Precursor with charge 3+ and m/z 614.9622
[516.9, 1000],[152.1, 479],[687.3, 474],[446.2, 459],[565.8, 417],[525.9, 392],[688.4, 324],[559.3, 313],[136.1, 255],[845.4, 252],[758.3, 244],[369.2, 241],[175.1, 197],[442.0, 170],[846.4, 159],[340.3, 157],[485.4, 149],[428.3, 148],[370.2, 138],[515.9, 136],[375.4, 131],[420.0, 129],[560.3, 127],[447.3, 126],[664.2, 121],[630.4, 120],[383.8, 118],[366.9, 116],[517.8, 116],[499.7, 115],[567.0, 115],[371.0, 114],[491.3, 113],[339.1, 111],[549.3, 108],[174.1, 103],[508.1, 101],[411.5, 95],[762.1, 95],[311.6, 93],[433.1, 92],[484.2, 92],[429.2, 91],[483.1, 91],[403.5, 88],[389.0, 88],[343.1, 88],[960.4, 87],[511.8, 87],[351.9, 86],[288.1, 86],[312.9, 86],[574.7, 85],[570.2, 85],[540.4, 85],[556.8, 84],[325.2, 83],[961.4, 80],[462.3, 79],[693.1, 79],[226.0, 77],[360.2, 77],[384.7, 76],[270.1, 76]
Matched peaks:
175.1  y1
288.1  y2
389.0  y3
446.2  y4
559.3  y5
630.4  y6
687.3  y7
758.3  y8
845.4  y9
960.4  y10
499.7  b8^2
270.1  y2-H2O
484.2  b4-NH3
570.2  b5-H3PO4
447.3  y4 M+1
560.3  y5 M+1
846.4  y9 M+1
Top hit: RKESS[Phospho]NTDSAGALGTLR (possible); alternatively RKES[Phospho]SNTDSAGALGTLR (unlikely); alternatively RKESSNT[Phospho]DSAGALGTLR (unlikely)
Localization is not certain.
Protein match: Nitric oxide synthase 3 (Nos3, P70313) | Residues: 629-645 | Protein's organism: Mus musculus | Measured neutral mass: 1841.865 Da

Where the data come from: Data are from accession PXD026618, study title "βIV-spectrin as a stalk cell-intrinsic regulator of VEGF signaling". organism=Mus musculus. For these measurements the instrument was Orbitrap Fusion Lumos. Low-resolution MS/MS; allow 0.5 m/z on fragment masses.